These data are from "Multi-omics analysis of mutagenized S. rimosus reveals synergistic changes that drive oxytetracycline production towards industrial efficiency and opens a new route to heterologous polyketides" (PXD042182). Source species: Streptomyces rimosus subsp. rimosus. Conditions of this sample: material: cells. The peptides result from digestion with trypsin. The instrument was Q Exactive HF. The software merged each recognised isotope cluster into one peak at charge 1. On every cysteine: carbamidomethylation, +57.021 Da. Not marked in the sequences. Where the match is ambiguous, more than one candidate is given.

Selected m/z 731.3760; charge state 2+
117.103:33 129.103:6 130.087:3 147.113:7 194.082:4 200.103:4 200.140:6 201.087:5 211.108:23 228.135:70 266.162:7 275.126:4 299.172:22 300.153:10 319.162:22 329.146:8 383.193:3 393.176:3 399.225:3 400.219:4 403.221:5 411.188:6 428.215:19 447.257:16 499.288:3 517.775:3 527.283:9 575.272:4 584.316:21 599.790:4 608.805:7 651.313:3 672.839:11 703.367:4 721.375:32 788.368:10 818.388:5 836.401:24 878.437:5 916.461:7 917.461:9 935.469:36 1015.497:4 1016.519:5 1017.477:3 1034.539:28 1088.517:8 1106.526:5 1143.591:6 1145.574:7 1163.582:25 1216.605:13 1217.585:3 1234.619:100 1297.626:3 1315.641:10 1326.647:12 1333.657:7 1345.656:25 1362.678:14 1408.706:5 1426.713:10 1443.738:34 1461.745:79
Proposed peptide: VQAEVVDHHKGDK 0.99
Elemental formula: C62H100N20O21
Calculated monoisotopic mass: 1460.7372 Da
Error: +0.2 ppm
Bonds covered: 11 of 12
Protein match: Large ribosomal subunit protein bL21 (rplU, A0ABY3Z751)
Position in protein: 59-71
Taxon: Streptomyces rimosus
Observed mass: 1460.737 Da
Stretches of unproven order: G11-D12
Peak assignments:
117.103 33 ?
129.103 6 y1-H2O
130.087 3 y1-NH3
147.113 7 y1
194.082 4 ?
200.103 4 int. QA
200.140 6 a2
201.087 5 int. AE
211.108 23 b2-NH3
228.135 70 b2
266.162 7 int. HK
275.126 4 int. HH
299.172 22 b3
300.153 10 int. AEV
319.162 22 y3
329.146 8 int. QAE
383.193 3 ?
393.176 3 ?
399.225 3 int. AEVV
400.219 4 a4
403.221 5 int. HHK
411.188 6 b4-NH3
428.215 19 b4
447.257 16 y4
499.288 3 a5
517.775 3 y9²⁺
527.283 9 b5
575.272 4 ?
584.316 21 y5
599.790 4 ?
608.805 7 y11-H2O²⁺
651.313 3 ?
672.839 11 y12-H2O²⁺
703.367 4 y6-H2O
721.375 32 y6
788.368 10 ?
818.388 5 y7-H2O
836.401 24 y7
878.437 5 b8
916.461 7 ?
917.461 9 y8-H2O
935.469 36 y8
1015.497 4 b9
1016.519 5 ?
1017.477 3 ?
1034.539 28 y9
1088.517 8 ?
1106.526 5 ?
1143.591 6 b10
1145.574 7 y10-H2O
1163.582 25 y10
1216.605 13 y11-H2O
1217.585 3 y11-NH3
1234.619 100 y11
1297.626 3 b12-H2O
1315.641 10 b12
1326.647 12 ?
1333.657 7 ?
1345.656 25 y12-NH3
1362.678 14 y12
1408.706 5 ?
1426.713 10 ?
1443.738 34 ?
1461.745 79 prec